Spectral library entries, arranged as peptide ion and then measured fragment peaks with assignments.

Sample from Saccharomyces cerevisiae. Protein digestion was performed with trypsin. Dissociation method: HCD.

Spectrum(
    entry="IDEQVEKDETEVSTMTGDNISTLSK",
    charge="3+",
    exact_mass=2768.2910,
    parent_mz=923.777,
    ms2=[(102.056,17,"imm. E"),(102.709,8),(104.054,27,"imm. M"),(105.536,9),(110.072,13),(111.481,8),(129.103,23,"y1-H2O"),(131.190,9),(147.114,9,"y1"),(201.123,11,"a2"),(229.120,30,"b2"),(233.096,12,"int. TM"),(234.146,31,"y2"),(284.168,8),(322.302,10),(347.232,12,"y3"),(427.874,9),(486.223,20,"b4"),(535.312,50,"y5"),(585.280,24,"b5"),(594.280,16,"b10++"),(603.264,14),(644.799,15),(649.795,23,"b11-H2O++"),(658.799,23,"b11++"),(702.331,17),(708.333,14,"b12++"),(714.328,16,"b6"),(742.845,12,"b13-H2O++"),(752.340,11),(762.437,24,"y7"),(831.383,16),(877.460,27,"y8"),(906.411,13),(934.486,78,"y9"),(1035.529,100,"y10"),(1086.495,21,"b9"),(1166.573,36,"y11"),(1187.550,28,"b10"),(1316.584,53,"b11"),(1318.638,18),(1354.668,34,"y13"),(1415.673,13,"b12"),(1416.656,12),(2288.705,9)]
)
Posterior probability: 99%

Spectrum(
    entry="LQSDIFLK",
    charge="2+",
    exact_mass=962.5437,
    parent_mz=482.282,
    ms2=[(101.072,8,"imm. Q"),(101.190,3),(104.053,3),(110.071,7),(120.081,34,"imm. F"),(129.103,31,"y1-H2O"),(130.087,19,"y1-NH3"),(131.118,94),(136.076,14),(143.120,4),(147.113,47,"y1"),(173.129,6),(175.120,4),(197.130,5),(201.124,7),(208.098,18),(214.156,5,"a2"),(225.125,21,"b2-NH3"),(233.167,9,"int. IF-CO"),(242.151,26,"b2"),(242.184,5),(260.198,38,"y2"),(261.161,9,"int. IF"),(294.147,11),(312.158,11,"b3-NH3"),(316.152,48,"int. SDI"),(331.125,5,"int. QSD"),(331.202,5),(376.192,6),(383.197,5),(389.805,4),(399.188,15),(407.268,46,"y3"),(416.735,9,"y7-H2O++"),(426.204,5,"b4-H2O"),(427.185,23,"b4-NH3"),(435.225,8),(444.206,5,"b4"),(445.795,3),(463.220,30,"int. SDIF"),(463.809,6),(473.769,3,"precursor-NH3++"),(520.352,27,"y4"),(531.292,5),(548.303,6),(573.266,6),(574.256,10),(576.311,8),(635.377,10,"y5"),(686.360,6,"b6-H2O"),(704.384,7),(722.411,100,"y6"),(808.382,4),(815.435,4),(832.463,7,"y7-H2O"),(833.447,43,"y7-NH3"),(835.473,4),(850.469,22,"y7")]
)
Posterior probability: 99%

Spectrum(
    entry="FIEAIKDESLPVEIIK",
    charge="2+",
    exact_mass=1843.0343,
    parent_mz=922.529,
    ms2=[(102.507,31),(120.081,34,"imm. F"),(129.103,61,"y1-H2O"),(130.087,17,"y1-NH3"),(147.113,43,"y1"),(159.092,37),(169.134,12,"int. PV-CO"),(187.089,11),(197.130,18,"int. PV"),(201.088,12,"int. EA"),(233.166,70,"a2"),(243.136,9,"int. IE"),(244.167,20),(260.198,43,"y2"),(261.161,60,"b2"),(280.109,9),(298.120,48),(314.174,17,"int. IEA"),(316.131,22),(326.172,67,"int. PVE"),(373.284,23,"y3"),(390.205,58,"b3"),(429.220,27),(439.260,23,"int. LPVE"),(461.241,100,"b4"),(502.324,20,"y4"),(546.333,9,"a5"),(552.335,9),(573.291,25),(574.324,23,"b5"),(622.335,10,"b11++"),(635.871,24,"y11++"),(686.373,12),(698.448,72,"y6"),(727.924,11,"y13++"),(736.396,11,"b13++"),(792.454,23,"y14++"),(811.533,14,"y7"),(817.445,14,"b7"),(831.382,10),(875.472,8),(886.460,10),(898.553,12,"y8"),(913.515,10,"precursor-H2O++"),(931.490,42),(977.461,10),(978.467,14),(1011.550,13),(1027.597,19,"y9"),(1030.560,13),(1031.562,14),(1033.525,13,"b9"),(1101.606,12),(1124.624,12,"y10-H2O"),(1128.594,16,"b10-H2O"),(1142.634,71,"y10"),(1146.610,55,"b10"),(1162.509,9),(1270.730,81,"y11"),(1383.803,20,"y12"),(1454.861,11,"y13"),(1471.780,22,"b13"),(1583.913,11,"y14"),(1584.892,15)]
)
Posterior probability: 99%

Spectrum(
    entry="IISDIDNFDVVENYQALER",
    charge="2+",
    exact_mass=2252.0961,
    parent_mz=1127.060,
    ms2=[(136.077,23,"imm. Y"),(158.270,27),(175.119,51,"y1"),(199.182,66,"a2"),(227.177,31,"b2"),(271.580,26),(292.125,26),(316.155,30,"int. ISD"),(429.240,36,"b4"),(535.376,29),(616.344,27,"y5"),(861.068,27),(893.458,70,"y7"),(1022.505,60,"y8"),(1077.093,30),(1121.571,100,"y9"),(1217.038,27),(1220.625,50,"y10"),(1221.648,48),(1335.663,80,"y11"),(1596.766,38,"y13"),(1711.844,38),(2311.238,31)]
)
Posterior probability: 99%

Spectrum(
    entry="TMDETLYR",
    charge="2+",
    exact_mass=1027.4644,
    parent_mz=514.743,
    ms2=[(101.072,12),(102.056,5,"imm. E"),(104.054,16,"imm. M"),(107.846,5),(110.072,16),(113.072,6),(120.081,21),(129.092,6),(129.102,33),(130.087,16),(136.076,24,"imm. Y"),(147.114,30),(148.119,5),(157.098,79),(157.112,7),(165.020,4),(171.078,6),(175.119,23,"y1"),(182.046,6),(187.089,5),(201.124,6),(205.102,72,"a2"),(207.116,5),(211.147,7),(233.097,8,"b2"),(242.187,6),(247.078,5),(256.167,53),(260.198,38),(270.148,8),(270.184,5),(272.138,5),(284.162,11),(301.153,5),(321.160,9,"y2-NH3"),(328.117,6,"int. DET-H2O"),(338.186,5,"y2"),(341.258,19),(346.129,5,"int. DET"),(359.266,11),(369.252,8),(416.292,13),(451.274,5,"y3"),(458.315,6),(552.319,15,"y4"),(671.431,14),(681.361,38,"y5"),(758.464,10),(796.385,100,"y6"),(796.548,6),(927.436,9,"y7"),(1035.424,5)]
)
Posterior probability: 99%